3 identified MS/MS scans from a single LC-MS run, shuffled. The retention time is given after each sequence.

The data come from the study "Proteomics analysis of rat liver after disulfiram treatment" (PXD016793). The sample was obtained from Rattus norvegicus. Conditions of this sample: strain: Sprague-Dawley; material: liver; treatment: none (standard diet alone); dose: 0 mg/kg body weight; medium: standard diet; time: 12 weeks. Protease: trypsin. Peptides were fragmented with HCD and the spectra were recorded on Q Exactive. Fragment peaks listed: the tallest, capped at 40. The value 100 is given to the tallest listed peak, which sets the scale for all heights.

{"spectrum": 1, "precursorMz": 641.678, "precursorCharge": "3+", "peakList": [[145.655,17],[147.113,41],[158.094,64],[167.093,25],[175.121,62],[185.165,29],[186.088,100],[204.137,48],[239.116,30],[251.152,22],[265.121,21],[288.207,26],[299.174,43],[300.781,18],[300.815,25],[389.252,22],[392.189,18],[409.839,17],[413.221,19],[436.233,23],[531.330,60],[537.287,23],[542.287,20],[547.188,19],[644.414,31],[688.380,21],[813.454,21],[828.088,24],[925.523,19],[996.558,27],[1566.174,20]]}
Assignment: NAIHTYVQAGSHIAAK[+57.0215]GK, probability 0.85
Explained peaks: 147.11 is y1; 158.09 is a2; 186.09 is b2; 204.14 is y2; 239.12 is internal HT; 251.15 is internal IH; 265.12 is internal TY; 299.17 is b3; 389.25 is y3; 436.23 is b4; 531.33 is y5; 537.29 is b5; 644.41 is y6; 925.52 is y9; 996.56 is y10
tR = 52.1 min

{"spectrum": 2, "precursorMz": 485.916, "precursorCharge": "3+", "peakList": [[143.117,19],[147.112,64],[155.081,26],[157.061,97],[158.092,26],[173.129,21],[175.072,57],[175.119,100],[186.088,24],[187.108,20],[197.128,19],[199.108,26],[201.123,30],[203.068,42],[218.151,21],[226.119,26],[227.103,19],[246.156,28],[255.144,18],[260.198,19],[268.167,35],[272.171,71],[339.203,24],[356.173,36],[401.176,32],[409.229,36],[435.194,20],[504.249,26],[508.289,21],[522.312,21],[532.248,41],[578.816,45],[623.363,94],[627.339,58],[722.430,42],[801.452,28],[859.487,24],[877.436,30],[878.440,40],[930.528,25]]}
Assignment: SDPPEAHVTLHPR, probability 0.99
Explained peaks: 158.09 is y1-NH3; 173.13 is internal VT-CO; 175.07 is a2; 175.12 is y1; 199.11 is internal PE-CO; 201.12 is internal VT; 203.07 is b2; 227.10 is internal PE; 255.14 is y2-NH3; 272.17 is y2; 409.23 is y3; 522.31 is y4; 532.25 is internal PPEAH; 578.82 is y10^2; 623.36 is y5; 627.34 is y11^2; 722.43 is y6; 859.49 is y7; 930.53 is y8
tR = 47.1 min

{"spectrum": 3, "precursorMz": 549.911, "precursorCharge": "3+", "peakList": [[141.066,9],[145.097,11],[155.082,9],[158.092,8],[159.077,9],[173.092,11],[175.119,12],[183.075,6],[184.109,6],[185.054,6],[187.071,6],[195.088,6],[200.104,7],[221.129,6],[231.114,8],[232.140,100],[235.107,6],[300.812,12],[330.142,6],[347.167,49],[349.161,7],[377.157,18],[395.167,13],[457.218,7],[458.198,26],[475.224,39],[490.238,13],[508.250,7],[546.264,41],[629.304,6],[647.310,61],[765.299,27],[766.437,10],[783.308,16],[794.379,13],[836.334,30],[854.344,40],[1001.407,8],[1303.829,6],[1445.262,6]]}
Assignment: EAGHLC[+57.0215]DAFTAQN[+0.9840]GR, probability 0.99
Explained peaks: 158.09 is y1-NH3; 159.08 is internal DA-CO; 173.09 is a2; 175.12 is y1; 183.08 is b2-H2O; 187.07 is internal DA; 195.09 is internal GH; 200.10 is internal AQ; 232.14 is y2; 330.14 is y3-NH3; 347.17 is y3; 377.16 is b4-H2O; 395.17 is b4; 457.22 is y4-H2O; 458.20 is y4-NH3; 475.22 is y4; 490.24 is b5-H2O; 508.25 is b5; 546.26 is y5; 629.30 is y6-H2O; 647.31 is y6; 765.30 is b7-H2O; 783.31 is b7; 794.38 is y7; 836.33 is b8-H2O; 854.34 is b8; 1001.41 is b9
tR = 59.4 min